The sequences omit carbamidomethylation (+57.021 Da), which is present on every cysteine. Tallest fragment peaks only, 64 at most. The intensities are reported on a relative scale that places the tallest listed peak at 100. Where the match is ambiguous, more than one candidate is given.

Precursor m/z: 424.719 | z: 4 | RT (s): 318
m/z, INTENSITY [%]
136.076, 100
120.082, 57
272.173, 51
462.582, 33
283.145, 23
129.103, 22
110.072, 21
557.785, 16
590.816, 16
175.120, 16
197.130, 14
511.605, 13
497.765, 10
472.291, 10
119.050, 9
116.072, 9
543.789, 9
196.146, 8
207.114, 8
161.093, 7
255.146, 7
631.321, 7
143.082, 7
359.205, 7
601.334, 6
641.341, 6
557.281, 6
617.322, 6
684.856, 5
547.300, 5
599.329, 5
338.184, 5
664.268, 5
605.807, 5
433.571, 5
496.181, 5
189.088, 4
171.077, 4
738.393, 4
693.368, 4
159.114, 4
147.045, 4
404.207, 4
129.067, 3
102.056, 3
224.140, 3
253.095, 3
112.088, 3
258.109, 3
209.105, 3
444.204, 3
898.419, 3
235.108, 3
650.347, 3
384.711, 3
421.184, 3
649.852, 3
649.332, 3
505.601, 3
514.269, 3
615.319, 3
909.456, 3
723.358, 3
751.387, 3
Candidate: YFSTSVSRPGRGEPR - high
Calculated mass: 1694.8489 Da
Order not shown by the fragments: S5-R8, P9-E13
Assignments: y1 at 175.120, y2 at 272.173, y7^2 at 384.711, y11^2 at 599.329, y12^2 at 649.852, y12^3 at 433.571, y13^2 at 693.368, y13^3 at 462.582, y14^3 at 511.605, y2-NH3 at 255.146, y7-NH3 at 751.387, y9-NH3^2 at 497.765, y10-NH3^2 at 547.300, y11-NH3^2 at 590.816, y12-NH3^2 at 641.341, y13-NH3^2 at 684.856, a2 at 283.145, internal ST-CO at 161.093, internal ST-H2O at 171.077, internal ST at 189.088, internal FS-CO at 207.114, internal FS at 235.108, immonium E at 102.056, immonium R-NH3 at 112.088, immonium F at 120.082, immonium Y at 136.076

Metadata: Biological source: Homo sapiens. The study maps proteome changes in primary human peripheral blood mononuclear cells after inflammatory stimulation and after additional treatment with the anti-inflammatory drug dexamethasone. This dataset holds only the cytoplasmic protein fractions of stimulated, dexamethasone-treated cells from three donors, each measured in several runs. Sample conditions: material: peripheral blood mononuclear cells; treatment: inflammatory stimulation plus dexamethasone; extract: cytoplasmic proteins. Ions fragmented via HCD.